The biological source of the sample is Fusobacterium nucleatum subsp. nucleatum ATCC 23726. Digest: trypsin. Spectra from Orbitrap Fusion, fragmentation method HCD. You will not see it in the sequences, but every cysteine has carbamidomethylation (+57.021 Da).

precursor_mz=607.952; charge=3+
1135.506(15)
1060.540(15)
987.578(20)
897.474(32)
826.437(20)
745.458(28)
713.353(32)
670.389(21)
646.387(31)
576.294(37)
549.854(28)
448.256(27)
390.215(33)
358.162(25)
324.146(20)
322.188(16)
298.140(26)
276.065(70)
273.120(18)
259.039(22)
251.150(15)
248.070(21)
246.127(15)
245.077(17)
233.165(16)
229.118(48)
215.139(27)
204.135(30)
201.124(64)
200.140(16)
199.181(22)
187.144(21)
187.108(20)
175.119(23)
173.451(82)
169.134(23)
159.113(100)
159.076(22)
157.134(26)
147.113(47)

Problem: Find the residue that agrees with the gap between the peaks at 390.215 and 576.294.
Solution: Delta = 186.079; match: tryptophan (W) (residue mass 186.079).

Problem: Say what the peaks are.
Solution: [(147.113, "y1+ +K"), (204.135, "y2+ +G"), (390.215, "y3+ +W"), (576.294, "y4+ +W"), (713.353, "y5+ +H"), (826.437, "y6+ +I"), (897.474, "y7+ +A"), (1060.540, "y8+ +Y"), (276.065, "b2+ +DC"), (187.108, "y2-NH3+"), (248.070, "a2+"), (273.120, "TGN internal"), (322.188, "AIH internal")]

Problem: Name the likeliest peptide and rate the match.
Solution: DCITGNTYAIHWWGK, very strong, 99%

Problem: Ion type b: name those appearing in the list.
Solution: b2.

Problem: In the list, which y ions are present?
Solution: y1, y2, y3, y4, y5, y6, y7 and y8.

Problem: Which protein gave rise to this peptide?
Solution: Glycosyltransferase (HMPREF0397_0555, D5RBH0), residues 186 to 200.

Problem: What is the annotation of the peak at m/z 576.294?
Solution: The peak at m/z 576.294 belongs to y4+, i.e. the last 4 residues (WWGK), charge 1+.